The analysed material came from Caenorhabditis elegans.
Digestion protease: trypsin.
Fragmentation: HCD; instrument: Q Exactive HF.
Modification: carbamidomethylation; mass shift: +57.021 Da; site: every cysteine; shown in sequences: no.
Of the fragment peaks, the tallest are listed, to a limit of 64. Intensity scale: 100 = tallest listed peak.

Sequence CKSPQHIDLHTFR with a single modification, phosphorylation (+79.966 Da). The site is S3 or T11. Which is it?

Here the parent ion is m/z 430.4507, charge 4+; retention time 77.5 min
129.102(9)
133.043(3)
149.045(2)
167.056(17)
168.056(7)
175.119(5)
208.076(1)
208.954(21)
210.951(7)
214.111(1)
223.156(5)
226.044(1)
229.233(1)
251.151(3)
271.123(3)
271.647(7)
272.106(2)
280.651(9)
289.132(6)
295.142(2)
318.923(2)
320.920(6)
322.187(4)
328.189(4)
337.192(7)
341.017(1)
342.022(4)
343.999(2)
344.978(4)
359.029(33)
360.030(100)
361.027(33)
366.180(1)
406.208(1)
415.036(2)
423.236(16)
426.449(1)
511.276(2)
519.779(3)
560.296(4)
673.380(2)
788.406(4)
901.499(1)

What is seen for y(4)²⁺ at 280.651, y(5)²⁺ at 337.192 and y(3) at 423.236 fits S3 and does not fit T11. The site turns out to be S3: CKS[Phospho]PQHIDLHTFR.

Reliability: 0.99
Labelled peaks:
a(1)	133.043
y(1)	175.119
b(2)-H2O	271.123
y(4)-H2O²⁺	271.647
b(2)-NH3	272.106
y(4)²⁺	280.651
b(2)	289.132
y(2)	322.187
y(5)-H2O²⁺	328.189
y(5)²⁺	337.192
HID internal	366.180
y(3)-NH3	406.208
y(3)	423.236
y(8)²⁺	519.779
y(4)	560.296
y(5)	673.380
y(6)	788.406
y(7)	901.499